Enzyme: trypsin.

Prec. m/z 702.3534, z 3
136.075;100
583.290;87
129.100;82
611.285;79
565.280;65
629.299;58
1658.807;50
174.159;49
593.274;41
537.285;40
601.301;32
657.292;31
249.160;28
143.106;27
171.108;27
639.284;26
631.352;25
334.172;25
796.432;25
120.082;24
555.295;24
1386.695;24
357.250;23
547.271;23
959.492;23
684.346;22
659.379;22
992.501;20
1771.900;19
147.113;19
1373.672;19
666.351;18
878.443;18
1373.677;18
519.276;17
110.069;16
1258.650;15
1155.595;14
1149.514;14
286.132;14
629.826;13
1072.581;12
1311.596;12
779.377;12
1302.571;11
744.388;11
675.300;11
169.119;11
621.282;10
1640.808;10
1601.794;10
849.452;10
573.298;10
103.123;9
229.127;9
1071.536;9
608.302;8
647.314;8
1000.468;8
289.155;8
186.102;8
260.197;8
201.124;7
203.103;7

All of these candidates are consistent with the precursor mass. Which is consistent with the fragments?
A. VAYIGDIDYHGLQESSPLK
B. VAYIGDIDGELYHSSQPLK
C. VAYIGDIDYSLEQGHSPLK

Candidate B, VAYIGDIDGELYHSSQPLK. Per candidate, the matched b and y ions number 10 for A, 14 for B and 10 for C.

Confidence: 0.99
Labelled peaks:
y1 +K: 147.113
y2 +L: 260.197
y3 +P: 357.250
y6 +SSQ: 659.379
y7 +H: 796.432
y8 +Y: 959.492
y9 +L: 1072.581
y11 +GE: 1258.650
y11^2+: 629.826
y12 +D: 1373.672
y14 +DI: 1601.794
y15 +G: 1658.807
y16 +I: 1771.900
b3 +VAY: 334.172
y15-18: 1640.808
b6-18: 601.301
imm(H): 110.069
imm(Y): 136.075